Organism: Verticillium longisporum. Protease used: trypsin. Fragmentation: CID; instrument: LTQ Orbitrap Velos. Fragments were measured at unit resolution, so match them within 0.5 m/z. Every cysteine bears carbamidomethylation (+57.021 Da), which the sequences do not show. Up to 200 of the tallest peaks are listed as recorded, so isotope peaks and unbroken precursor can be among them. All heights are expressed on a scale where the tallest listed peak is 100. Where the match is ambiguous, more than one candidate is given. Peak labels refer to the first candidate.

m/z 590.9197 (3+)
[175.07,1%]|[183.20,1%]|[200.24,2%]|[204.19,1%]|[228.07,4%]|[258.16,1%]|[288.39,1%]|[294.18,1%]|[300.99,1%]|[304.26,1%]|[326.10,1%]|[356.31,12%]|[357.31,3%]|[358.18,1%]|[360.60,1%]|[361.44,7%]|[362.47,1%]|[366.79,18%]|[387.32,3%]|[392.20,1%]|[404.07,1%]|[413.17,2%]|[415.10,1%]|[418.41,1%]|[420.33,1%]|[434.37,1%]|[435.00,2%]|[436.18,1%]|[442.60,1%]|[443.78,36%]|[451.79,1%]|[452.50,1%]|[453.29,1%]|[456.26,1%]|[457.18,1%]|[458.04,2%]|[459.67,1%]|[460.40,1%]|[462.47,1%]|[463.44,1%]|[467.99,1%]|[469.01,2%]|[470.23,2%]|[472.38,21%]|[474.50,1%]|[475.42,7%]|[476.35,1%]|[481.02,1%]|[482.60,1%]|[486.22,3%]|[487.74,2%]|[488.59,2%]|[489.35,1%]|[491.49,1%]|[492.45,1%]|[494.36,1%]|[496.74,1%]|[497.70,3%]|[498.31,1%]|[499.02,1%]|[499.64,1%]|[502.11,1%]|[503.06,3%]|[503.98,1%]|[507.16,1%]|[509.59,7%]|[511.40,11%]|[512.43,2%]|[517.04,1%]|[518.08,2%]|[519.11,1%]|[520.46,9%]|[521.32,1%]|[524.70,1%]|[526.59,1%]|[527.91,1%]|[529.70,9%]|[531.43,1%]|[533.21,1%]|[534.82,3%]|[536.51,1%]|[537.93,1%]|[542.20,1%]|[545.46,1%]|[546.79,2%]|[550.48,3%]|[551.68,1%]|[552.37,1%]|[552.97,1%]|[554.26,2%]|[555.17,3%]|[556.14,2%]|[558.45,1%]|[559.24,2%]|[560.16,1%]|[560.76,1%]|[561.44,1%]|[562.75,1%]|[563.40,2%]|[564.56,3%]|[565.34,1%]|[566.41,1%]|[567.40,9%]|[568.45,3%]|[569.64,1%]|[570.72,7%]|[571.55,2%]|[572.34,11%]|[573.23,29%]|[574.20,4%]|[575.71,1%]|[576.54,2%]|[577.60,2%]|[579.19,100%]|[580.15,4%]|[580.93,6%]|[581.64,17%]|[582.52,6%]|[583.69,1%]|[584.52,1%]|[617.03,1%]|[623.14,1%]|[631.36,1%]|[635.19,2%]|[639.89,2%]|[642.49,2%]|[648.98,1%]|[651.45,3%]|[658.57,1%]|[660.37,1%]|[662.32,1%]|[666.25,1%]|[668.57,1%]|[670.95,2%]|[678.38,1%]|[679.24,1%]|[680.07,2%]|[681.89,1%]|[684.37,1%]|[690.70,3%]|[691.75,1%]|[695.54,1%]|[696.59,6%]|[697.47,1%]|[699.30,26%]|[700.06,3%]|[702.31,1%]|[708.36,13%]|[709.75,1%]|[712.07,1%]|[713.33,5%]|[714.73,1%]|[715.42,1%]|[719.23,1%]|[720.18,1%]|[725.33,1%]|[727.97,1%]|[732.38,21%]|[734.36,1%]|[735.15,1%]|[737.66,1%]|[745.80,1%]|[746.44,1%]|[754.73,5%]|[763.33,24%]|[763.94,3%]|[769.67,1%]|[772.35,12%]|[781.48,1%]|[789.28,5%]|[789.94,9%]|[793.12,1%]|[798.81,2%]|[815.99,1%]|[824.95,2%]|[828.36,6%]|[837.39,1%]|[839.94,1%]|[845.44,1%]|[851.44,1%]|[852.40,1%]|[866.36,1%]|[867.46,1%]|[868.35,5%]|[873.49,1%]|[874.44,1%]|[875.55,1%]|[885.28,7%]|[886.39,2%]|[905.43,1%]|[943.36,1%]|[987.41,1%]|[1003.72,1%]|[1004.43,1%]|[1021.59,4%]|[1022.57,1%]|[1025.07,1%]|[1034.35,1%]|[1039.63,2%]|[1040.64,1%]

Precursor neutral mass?
Evaluating 3 × (m/z − 1.00728) gives 1769.737 Da.

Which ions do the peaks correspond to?
mz,ion
361.44,y3
475.42,y4
732.38,y6
366.79,y6^2
789.28,y7
472.38,y9^2
529.70,y10^2
651.45,y12^2
708.36,y14^2
356.31,b3
470.23,b5
713.33,b7
828.36,b8
520.46,b11^2
699.30,y14-H2O^2
763.33,y15-H2O^2
567.40,b6-NH3
511.40,b11-H2O^2
789.94,b16-H2O^2
772.35,y15^2 or y7-NH3
357.31,b3 iso1
362.47,y3 iso1
476.35,y4 iso1
568.45,b6-NH3 iso1

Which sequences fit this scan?
NLQGGNEDGPGPCNGER (prob. 99%)